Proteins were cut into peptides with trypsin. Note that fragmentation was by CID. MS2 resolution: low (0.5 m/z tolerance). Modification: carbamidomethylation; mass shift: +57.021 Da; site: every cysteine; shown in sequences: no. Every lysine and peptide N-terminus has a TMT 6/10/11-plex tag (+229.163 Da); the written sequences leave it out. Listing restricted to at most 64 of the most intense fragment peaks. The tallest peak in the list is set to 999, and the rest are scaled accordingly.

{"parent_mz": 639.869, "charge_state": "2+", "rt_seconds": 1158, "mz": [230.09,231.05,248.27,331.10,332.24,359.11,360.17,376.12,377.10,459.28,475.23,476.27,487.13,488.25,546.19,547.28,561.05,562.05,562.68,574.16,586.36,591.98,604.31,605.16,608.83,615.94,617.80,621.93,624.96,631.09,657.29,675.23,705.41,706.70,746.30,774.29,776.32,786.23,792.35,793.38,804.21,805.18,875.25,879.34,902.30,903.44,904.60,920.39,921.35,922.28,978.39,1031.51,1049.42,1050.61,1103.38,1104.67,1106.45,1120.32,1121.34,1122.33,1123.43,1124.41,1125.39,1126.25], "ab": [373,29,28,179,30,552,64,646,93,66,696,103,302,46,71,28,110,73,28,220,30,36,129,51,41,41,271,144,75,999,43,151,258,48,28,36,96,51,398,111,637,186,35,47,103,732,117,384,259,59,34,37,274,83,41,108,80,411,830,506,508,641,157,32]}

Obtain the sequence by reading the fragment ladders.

Precursor neutral mass is 1277.723 Da (m/z 639.869, charge state 2+).

y series from the C-terminal end, starting value H2O + H+ (19.018):
y1 376.12: +357.10 = K(+229.16)
y2 475.23: +99.11 = V
y3 604.31: +129.08 = E
y4 705.41: +101.10 = T
y5 792.35: +86.94 = S
y6 920.39: +128.04 = Q
MH+ exceeds the last y ion by 358.34, corresponding to E with the terminal +229.16

b ladder as read from the N-terminus, with a proton (1.007) as the base:
b1 359.11: +358.10 = E with the terminal +229.16
b2 487.13: +128.02 = Q
b3 574.16: +87.03 = S
b4 675.23: +101.07 = T
b5 804.21: +128.98 = E
b6 903.44: +99.23 = V
From the final b ion to the full peptide (MH+, water subtracted): 357.28 = K(+229.16)

We match the spectrum to EQSTEVK, calculated mass 1277.723 Da.

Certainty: 99%
Fragment ions: p-18^2 = 631.09, b6 = 903.44, y2 = 475.23, y1 = 376.12, b5 = 804.21, b1 = 359.11, y5 = 792.35, y6 = 920.39, b2 = 487.13, y6 M+1 = 921.35, y4 = 705.41, b3 = 574.16, b5 M+1 = 805.18, a1 = 331.10, b4 = 675.23, y3 = 604.31, b6 M+1 = 904.60, y5 M+1 = 793.38, y2 M+1 = 476.27, a5 = 776.32, y1 M+1 = 377.10, a3 = 546.19, a2 = 459.28, b1 M+1 = 360.17, b5-18 = 786.23, y3 M+1 = 605.16, b2 M+1 = 488.25, b4-18 = 657.29, y5-18 = 774.29, y3-18 = 586.36